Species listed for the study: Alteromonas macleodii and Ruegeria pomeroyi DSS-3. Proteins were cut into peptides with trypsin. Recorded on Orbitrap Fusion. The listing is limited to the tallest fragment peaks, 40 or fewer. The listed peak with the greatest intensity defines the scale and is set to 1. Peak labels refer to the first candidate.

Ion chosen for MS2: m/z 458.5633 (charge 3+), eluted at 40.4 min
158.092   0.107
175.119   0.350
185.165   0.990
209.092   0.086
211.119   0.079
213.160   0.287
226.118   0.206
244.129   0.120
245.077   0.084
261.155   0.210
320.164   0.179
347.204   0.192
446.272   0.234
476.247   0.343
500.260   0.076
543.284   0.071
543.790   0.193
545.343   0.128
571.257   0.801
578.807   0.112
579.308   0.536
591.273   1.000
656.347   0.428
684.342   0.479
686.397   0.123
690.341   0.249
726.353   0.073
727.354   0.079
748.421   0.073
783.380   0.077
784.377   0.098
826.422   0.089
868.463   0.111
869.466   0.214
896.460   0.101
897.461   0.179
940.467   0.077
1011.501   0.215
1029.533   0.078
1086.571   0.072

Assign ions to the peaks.
y1 = 175.119 | y3 = 347.204 | y4 = 476.247 | y5 = 591.273 | y6 = 690.341 | b5 = 571.257 | b6 = 684.342 | y1-NH3 = 158.092 | b2-NH3 = 211.119 | a6 = 656.347

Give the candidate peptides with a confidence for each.
ARNDNLVDETAR
Probability correct: 99%